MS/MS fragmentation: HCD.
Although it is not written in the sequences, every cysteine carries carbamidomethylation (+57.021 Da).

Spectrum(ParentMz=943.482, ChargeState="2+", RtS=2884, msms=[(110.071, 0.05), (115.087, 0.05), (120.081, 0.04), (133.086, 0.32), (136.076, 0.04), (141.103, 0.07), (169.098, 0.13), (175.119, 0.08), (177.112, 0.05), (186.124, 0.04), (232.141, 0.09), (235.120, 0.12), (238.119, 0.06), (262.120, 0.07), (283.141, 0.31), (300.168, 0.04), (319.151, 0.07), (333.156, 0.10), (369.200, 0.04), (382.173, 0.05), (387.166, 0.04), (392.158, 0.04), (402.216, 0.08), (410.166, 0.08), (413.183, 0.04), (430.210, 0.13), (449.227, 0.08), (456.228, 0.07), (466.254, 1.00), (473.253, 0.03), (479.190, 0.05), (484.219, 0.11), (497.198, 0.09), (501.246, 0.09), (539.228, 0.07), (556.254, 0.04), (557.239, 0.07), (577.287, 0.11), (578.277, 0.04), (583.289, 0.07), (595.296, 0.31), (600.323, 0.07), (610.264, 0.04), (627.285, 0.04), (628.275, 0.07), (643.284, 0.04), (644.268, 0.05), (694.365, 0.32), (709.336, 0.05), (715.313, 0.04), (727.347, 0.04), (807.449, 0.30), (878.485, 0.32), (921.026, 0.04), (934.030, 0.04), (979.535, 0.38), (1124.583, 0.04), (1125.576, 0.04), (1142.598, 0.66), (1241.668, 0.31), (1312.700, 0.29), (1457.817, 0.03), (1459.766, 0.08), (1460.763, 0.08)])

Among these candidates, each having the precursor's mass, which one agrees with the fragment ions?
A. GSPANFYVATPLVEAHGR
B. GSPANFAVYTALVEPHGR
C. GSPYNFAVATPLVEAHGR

Chosen: B (GSPANFAVYTALVEPHGR). A count of matched b and y ions gives 7 for A, 13 for B and 5 for C.

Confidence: 99%
Fragment annotation:
110.071	Imm-H
120.081	Imm-F
136.076	Imm-Y
141.103	internal-PA-CO
169.098	internal-PA
175.119	y1
232.141	y2
235.120	internal-PH
262.120	internal-NF
283.141	internal-PAN
333.156	internal-ANF
369.200	y3
410.166	b5-NH3
430.210	internal-PANF
449.227	y4-NH3
466.254	y4
501.246	internal-PANFA
556.254	b6-H2O
557.239	b6-NH3
577.287	y5-H2O
595.296	y5
627.285	b7-H2O
628.275	b7-NH3
694.365	y6
727.347	b8-NH3
807.449	y7
878.485	y8
979.535	y9
1124.583	y10-H2O
1125.576	y10-NH3
1142.598	y10
1241.668	y11
1312.700	y12
1459.766	y13
1460.763	y13 isotope